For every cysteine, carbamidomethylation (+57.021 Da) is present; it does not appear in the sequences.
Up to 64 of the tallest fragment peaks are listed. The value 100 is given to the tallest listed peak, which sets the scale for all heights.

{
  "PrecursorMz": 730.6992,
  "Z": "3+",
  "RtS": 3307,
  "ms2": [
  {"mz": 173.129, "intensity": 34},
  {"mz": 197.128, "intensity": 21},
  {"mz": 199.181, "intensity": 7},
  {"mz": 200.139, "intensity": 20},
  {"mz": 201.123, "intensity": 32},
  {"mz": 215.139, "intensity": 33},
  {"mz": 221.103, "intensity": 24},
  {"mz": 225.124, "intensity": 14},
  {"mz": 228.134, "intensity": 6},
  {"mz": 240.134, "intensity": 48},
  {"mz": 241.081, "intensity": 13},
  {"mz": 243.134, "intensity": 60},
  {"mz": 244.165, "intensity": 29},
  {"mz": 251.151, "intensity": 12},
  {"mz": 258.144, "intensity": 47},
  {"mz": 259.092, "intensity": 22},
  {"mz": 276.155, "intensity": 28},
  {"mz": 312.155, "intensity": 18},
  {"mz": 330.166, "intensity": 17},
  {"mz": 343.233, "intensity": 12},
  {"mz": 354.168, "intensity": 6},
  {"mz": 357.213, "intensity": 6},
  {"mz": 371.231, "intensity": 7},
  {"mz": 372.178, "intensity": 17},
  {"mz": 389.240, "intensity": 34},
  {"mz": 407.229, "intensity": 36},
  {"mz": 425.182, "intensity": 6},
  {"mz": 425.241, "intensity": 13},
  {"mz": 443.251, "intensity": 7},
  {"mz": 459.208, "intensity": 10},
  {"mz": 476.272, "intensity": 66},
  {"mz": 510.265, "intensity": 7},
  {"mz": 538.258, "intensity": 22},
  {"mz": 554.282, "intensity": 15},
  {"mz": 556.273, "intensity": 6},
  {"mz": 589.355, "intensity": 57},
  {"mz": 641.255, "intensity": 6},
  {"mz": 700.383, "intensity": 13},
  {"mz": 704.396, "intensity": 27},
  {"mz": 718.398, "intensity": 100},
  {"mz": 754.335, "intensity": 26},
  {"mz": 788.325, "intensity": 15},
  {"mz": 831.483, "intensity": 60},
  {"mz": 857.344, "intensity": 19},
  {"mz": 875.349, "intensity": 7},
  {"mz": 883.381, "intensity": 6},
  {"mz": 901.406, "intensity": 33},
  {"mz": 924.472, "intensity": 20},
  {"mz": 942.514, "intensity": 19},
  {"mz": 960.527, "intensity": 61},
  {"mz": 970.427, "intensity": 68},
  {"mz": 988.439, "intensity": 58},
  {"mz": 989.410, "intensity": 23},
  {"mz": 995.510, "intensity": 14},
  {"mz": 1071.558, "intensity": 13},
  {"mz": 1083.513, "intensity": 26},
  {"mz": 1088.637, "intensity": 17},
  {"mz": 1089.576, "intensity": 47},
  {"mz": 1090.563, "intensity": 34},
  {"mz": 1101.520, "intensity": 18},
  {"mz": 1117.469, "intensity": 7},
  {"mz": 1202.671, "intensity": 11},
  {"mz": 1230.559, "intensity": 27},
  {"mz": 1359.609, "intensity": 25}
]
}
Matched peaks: y2 +EK = 276.155 | y3 +L = 389.240 | y4 +S = 476.272 | y5 +L = 589.355 | y6 +E = 718.398 | y7 +I = 831.483 | y8 +E = 960.527 | y9 +E = 1089.576 | b2 +IS = 201.123 | b3 +E = 330.166 | b5 +AH = 538.258 | b7 +SE = 754.335 | b8 +F = 901.406 | b9 +S = 988.439 | b10 +L = 1101.520 | b11 +E = 1230.559 | b12 +E = 1359.609 | y2-H2O = 258.144 | y3-H2O = 371.231 | y6-H2O = 700.383 | y8-H2O = 942.514 | y9-H2O = 1071.558 | b3-H2O = 312.155 | b9-H2O = 970.427 | b10-H2O = 1083.513 | a2 = 173.129 | a5 = 510.265 | int LE-CO = 215.139 | int LE-H2O = 225.124 | int EE-H2O = 241.081 | int LE = 243.134 | int EE = 259.092 | int LEE-H2O = 354.168 | int LEE = 372.178 | int SEAH = 425.182 | int IELS = 443.251 | int SLEE = 459.208 | y9 13C = 1090.563
Candidate sequences:
* ISEAHSEFSLEEIELSLEK	confident
Mods: none; Intensity explained: 74%; Protein's organism: Helicobacter pylori

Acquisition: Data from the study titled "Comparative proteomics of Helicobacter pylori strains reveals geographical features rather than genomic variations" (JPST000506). The sample: organism: Helicobacter pylori. Enzymatic digestion was performed using trypsin.